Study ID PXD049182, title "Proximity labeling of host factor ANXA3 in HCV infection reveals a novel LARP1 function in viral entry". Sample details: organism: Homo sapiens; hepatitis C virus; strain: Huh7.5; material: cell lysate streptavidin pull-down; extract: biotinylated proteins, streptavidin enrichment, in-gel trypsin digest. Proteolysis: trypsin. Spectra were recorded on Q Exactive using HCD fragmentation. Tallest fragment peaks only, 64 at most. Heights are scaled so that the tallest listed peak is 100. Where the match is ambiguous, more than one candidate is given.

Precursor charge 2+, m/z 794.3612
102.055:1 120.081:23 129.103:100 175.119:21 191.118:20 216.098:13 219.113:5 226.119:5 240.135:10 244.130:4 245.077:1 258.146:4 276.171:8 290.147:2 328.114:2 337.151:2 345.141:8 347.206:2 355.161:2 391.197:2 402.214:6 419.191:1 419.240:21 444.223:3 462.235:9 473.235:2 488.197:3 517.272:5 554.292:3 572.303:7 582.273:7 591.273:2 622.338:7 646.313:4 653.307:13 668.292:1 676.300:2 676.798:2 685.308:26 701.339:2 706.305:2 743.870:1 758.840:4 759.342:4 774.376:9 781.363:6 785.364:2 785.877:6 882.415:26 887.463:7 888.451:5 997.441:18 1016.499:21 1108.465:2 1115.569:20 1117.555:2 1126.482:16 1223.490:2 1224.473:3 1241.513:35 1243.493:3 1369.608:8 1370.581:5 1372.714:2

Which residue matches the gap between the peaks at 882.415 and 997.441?
The gap comes to 115.026. The residue that fits is aspartate (D), residue mass 115.027.

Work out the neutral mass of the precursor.
Applying (m/z − 1.00728) × 2 yields 1586.708 Da.

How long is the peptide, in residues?
13 residues in total.

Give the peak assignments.
y1 +R (175.119), y3 +PF (419.240), y4 +M[Dioxidation] (582.273), y5 +A (653.307), y6 +Q (781.363), y7 +T (882.415), y8 +D (997.441), y9 +E (1126.482), y10 +D (1241.513), y11 +K (1369.608), y11++ (685.308), y12++ +F (758.840), b2 +AF (219.113), b3 +K (347.206), b4 +D (462.235), b5 +E (591.273), b6 +D (706.305), y3-NH3 (402.214), y9-H2O (1108.465), y10-H2O (1223.490), y10-NH3 (1224.473), y11-H2O++ (676.300), y11-NH3++ (676.798), b4-H2O (444.223), b6-NH3++ (345.141), a2 (191.118), internal KD (244.130), internal DE (245.077), internal FK (276.171), internal FKD (391.197), internal KDED (488.197), imm E (102.055), imm F (120.081), y12++ isotope (759.342)

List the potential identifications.
AFKDEDTQAM[Dioxidation]PFR
Posterior probability: 90%
Other candidates: -

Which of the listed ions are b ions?
b2, b3, b4, b5 and b6.

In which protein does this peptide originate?
Ovalbumin (SERPINB14, P01012, Gallus gallus), residues 188 to 200.